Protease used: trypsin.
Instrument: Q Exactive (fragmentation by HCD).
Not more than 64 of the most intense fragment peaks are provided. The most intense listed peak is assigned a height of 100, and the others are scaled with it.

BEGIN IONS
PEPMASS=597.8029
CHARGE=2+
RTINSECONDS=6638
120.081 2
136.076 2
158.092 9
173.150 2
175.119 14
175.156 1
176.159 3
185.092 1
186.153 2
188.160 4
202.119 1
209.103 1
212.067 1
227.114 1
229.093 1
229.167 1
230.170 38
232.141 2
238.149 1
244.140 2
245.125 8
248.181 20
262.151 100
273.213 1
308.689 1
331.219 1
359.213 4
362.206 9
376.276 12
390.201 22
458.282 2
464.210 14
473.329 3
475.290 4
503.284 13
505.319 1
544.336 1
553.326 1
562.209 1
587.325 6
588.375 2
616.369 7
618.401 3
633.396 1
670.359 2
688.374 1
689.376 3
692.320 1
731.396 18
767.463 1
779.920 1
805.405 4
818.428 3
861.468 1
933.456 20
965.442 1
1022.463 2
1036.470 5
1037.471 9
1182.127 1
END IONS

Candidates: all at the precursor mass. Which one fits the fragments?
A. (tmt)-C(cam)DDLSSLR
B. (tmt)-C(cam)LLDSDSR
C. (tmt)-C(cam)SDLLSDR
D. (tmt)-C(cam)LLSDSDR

Answer B: (tmt)-C(cam)LLDSDSR. b and y ions matched to peaks: 3 for A, 11 for B, 4 for C and 7 for D.

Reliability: 99%
Ions assigned: {"y_1 +R": 175.119, "y_2 +S": 262.151, "y_4 +SD": 464.210, "y_6 +LD": 692.320, "y_7 +L": 805.405, "b_1 +(tmt)-C(cam)": 390.201, "b_2 +L": 503.284, "b_3 +L": 616.369, "b_4 +D": 731.396, "b_5 +S": 818.428, "b_6 +D": 933.456, "y_1-NH3": 158.092, "y_2-H2O": 244.140, "y_2-NH3": 245.125, "y_5-NH3": 562.209, "a_1": 362.206, "a_2": 475.290, "a_3": 588.375, "whole tag": 230.170}